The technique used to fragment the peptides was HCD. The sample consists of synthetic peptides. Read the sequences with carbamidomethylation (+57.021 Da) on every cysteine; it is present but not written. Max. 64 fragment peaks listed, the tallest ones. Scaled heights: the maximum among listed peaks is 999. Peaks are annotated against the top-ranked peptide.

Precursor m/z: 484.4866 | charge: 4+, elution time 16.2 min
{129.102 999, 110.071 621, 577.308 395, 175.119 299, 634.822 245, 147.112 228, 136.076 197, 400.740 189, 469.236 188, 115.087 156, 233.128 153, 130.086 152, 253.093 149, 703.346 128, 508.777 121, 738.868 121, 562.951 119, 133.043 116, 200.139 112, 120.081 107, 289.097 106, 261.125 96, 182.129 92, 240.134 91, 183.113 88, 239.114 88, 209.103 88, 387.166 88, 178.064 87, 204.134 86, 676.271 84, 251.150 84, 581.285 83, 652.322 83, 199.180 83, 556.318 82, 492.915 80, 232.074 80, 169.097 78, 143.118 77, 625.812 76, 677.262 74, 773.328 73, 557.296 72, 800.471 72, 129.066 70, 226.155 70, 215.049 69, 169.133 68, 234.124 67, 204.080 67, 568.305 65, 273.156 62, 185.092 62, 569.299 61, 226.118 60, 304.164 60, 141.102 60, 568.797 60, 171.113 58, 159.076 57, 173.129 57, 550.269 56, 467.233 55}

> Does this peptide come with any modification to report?
No, none to report.

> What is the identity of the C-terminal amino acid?
R, arginine.

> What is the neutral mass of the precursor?
1933.917 Da, the result of (m/z minus 1.00728) times 4.

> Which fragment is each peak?
mz,ion
110.071,imm H
133.043,imm C(cam)
175.119,y(1)
204.080,a(2)
232.074,b(2)
304.164,y(2)
400.740,y(6)++
469.236,y(11)+++
492.915,y(12)+++
508.777,y(8)++
556.318,y(4)-NH3
568.305,y(9)-H2O++
568.797,y(9)-NH3++
569.299,y(9)-NH3++ 13C
577.308,y(9)++
625.812,y(10)-H2O++
634.822,y(10)++
703.346,y(11)++
738.868,y(12)++
800.471,y(6)

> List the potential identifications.
ACQVAHDHTDQVIRER
Confidence in the match: almost certain
Could also be: none in contention

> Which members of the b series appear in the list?
b2.

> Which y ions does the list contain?
y1, y2, y6, y8, y9, y10, y11 and y12.